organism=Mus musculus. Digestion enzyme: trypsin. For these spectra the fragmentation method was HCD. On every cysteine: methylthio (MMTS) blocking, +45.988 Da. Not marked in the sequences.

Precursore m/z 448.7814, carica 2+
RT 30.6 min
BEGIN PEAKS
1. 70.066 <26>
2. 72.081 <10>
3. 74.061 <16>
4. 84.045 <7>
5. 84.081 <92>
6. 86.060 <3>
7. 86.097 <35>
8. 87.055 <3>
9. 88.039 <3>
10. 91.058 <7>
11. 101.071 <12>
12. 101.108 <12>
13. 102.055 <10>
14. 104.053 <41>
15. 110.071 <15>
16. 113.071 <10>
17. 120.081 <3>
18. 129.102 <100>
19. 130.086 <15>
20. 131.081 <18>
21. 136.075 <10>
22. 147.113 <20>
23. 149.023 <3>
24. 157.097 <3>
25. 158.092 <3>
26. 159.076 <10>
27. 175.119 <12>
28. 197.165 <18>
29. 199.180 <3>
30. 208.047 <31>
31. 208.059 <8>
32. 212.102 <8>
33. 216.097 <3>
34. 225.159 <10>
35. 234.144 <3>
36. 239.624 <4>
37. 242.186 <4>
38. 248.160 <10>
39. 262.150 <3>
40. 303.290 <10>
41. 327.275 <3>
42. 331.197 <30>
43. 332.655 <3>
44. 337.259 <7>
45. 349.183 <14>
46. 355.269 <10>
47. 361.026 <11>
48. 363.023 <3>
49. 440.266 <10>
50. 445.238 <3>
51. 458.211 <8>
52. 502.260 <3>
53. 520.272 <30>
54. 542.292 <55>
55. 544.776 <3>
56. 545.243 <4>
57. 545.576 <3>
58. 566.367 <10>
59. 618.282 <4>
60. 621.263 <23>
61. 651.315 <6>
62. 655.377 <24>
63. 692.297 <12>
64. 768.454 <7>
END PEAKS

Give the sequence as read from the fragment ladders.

The uncharged mass of the precursor at m/z 448.7814 (2+) is 895.548 Da.

y ions: C-terminus first, starting mass water plus a proton (19.018):
y1 147.113: +128.095 = K
y2 234.144: +87.031 = S
y3 331.197: +97.053 = P
y4 445.238: +114.041 = N
y5 542.292: +97.054 = P
y6 655.377: +113.085 = L/I
y7 768.454: +113.077 = L/I
Step from the last y ion to MH+: 128.10 = K

From the N-terminus, the b series, with one proton (1.007) as its origin:
b2 242.186: +241.179 = possibly K + L/I (order not shown)
b3 355.269: +113.083 = L/I
b5 566.367: +211.098 = possibly N + P (order not shown)
Delta mass, final b ion to full peptide (MH+ minus water): 312.18 = an open gap

The match is the peptide KLIPNPSK. Its calculated mass is 895.549 Da. The masses do not tell L from I, so that choice is not read from the ladders.

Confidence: 0.99
Explained peaks:
imm. P: 70.066
imm. K-NH3: 84.081
imm. L/I: 86.097
imm. N: 87.055
a1: 101.108
y1-H2O: 129.102
y1-NH3: 130.086
y1: 147.113
b2-NH3: 225.159
y2: 234.144
b2: 242.186
a3: 327.275
y3: 331.197
b3-H2O: 337.259
b3: 355.269
precursor-NH3^2: 440.266
y4: 445.238
y5: 542.292
b5: 566.367
y6: 655.377
y7: 768.454
Apparently also in the isolation window: ARDYDAMGSQTK/3 at m/z 448.21, with y2 248.160, y5 520.272, b5 621.263, y6 651.315, b6 692.297